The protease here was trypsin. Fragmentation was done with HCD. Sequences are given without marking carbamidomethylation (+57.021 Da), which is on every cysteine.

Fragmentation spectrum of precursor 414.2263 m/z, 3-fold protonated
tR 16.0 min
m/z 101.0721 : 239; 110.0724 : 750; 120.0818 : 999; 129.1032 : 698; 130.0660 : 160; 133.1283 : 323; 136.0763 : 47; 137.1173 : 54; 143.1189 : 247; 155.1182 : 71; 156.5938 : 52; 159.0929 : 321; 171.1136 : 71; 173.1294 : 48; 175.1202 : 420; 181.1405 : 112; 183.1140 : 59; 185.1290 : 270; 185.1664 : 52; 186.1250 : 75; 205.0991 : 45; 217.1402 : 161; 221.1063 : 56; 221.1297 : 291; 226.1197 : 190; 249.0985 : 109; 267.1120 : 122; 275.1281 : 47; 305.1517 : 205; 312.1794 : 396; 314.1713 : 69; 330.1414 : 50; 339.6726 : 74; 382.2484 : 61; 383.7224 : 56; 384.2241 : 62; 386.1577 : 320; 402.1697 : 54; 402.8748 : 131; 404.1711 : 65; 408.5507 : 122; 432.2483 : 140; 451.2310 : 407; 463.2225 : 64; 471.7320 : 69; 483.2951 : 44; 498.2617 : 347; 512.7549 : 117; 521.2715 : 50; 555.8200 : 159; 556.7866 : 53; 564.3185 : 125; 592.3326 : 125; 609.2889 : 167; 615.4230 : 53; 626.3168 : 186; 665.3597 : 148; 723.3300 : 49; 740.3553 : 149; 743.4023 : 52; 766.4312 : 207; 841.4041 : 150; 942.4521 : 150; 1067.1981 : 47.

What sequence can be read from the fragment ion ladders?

Precursor: m/z 414.2263; charge: 3+; neutral mass: 1239.657 Da.

The y ladder begins at 19.018 (water plus a proton) and is read from the C-terminus:
y1 175.1202: +156.1024 = R
y2 312.1794: +137.0592 = H
y3 498.2617: +186.0823 = W
y4 626.3168: +128.0551 = Q
y5 740.3553: +114.0385 = N
y6 841.4041: +101.0488 = T
y7 942.4521: +101.0480 = T
Remaining mass between the last y ion and MH+: 298.21 = a gap, not read here

Sequence with mass gaps: [298.21 Da]TTNQWHR.

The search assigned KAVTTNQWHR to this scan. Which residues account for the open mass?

The gap of 298.21 is KAV, calculated 298.200.
Total: 1239.647 Da calculated, 1239.657 Da from the precursor.

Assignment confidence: 0.99
What each peak is: 101.0721 = imm. Q | 110.0724 = imm. H | 156.5938 = y2++ | 159.0929 = imm. W | 175.1202 = y1 | 183.1140 = b2-NH3 | 305.1517 = y4-NH3++ | 312.1794 = y2 | 382.2484 = b4-H2O | 408.5507 = precursor-NH3+++ | 463.2225 = y7-NH3++ | 471.7320 = y7++ | 483.2951 = b5-H2O | 498.2617 = y3 | 512.7549 = y8-NH3++ | 521.2715 = y8++ | 556.7866 = y9++ | 609.2889 = y4-NH3 | 626.3168 = y4 | 723.3300 = y5-NH3 | 740.3553 = y5 | 743.4023 = b7 | 841.4041 = y6 | 942.4521 = y7